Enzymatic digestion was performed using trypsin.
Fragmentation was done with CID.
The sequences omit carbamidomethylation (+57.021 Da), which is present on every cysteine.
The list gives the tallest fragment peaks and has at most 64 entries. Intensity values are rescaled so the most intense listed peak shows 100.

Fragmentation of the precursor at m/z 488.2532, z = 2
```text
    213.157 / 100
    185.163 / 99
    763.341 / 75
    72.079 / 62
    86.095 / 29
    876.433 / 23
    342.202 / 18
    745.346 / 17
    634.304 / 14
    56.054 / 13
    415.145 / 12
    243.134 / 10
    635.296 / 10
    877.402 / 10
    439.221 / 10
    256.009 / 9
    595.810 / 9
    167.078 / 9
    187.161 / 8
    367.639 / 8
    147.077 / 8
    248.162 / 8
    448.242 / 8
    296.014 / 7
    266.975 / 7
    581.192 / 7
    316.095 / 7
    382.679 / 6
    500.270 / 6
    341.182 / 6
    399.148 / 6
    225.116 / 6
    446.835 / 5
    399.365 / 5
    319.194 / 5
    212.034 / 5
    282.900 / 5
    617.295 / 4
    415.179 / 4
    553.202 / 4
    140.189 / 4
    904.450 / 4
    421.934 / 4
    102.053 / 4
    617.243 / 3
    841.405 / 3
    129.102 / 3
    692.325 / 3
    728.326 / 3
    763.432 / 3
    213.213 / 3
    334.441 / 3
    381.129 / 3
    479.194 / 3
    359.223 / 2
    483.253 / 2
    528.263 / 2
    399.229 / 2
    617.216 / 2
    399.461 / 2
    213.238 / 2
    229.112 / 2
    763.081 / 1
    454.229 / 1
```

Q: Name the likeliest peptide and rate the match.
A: VLEGEEATK
Estimated confidence: 99%

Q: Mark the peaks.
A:
Imm-V 72.079
Imm-L/I 86.095
y1-18 129.102
a2 185.163
b2 213.157
internal LE 243.134
y2 248.162
y3 319.194
b3 342.202
b4 399.229
y4 448.242
a5 500.270
b5 528.263
y6 634.304
y7-18 745.346
y7 763.341
y8 876.433

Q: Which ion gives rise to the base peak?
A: You are looking at b2 at m/z 213.157, which corresponds to the first 2 residues (VL), charge 1+.

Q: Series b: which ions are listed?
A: b2, b3, b4 and b5.

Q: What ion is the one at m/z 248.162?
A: The signal at m/z 248.162 corresponds to y2, namely the last 2 residues (TK), charge 1+.